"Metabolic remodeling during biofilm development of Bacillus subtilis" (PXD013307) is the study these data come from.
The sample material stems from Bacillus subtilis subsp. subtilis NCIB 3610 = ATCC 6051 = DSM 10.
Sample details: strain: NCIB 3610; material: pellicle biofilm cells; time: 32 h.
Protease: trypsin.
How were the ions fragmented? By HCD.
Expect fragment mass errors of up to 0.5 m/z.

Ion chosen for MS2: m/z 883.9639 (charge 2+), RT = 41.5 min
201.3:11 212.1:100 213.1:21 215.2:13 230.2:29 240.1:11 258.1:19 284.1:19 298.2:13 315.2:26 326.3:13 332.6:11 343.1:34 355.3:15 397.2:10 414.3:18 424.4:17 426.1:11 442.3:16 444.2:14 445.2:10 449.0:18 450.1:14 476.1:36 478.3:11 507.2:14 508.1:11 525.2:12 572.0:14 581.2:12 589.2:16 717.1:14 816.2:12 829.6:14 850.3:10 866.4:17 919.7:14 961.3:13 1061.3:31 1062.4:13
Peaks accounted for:
* 212.1 = b3-H2O
* 476.1 = y4
* 343.1 = b4
* 1061.3 = y9
* 230.2 = b3
* 589.2 = y5
* 442.3 = b5
* 717.1 = y6
* 1062.4 = y9 iso1
* 525.2 = b6-H2O
Peptide call: GTALVTYTNEQLSLEK
Chance of being right: 90%
Modified residues: none
Chemical formula: C77H127N19O28
Bond coverage: 7 of 15
Source protein: Putative efflux system component YknX (yknX, O31710)
Location: 88-103
Species: Bacillus subtilis
Neutral mass: 1765.913 Da
Residues the ladder does not order: G1-A3, T6-Y7, T8-E10, S13-K16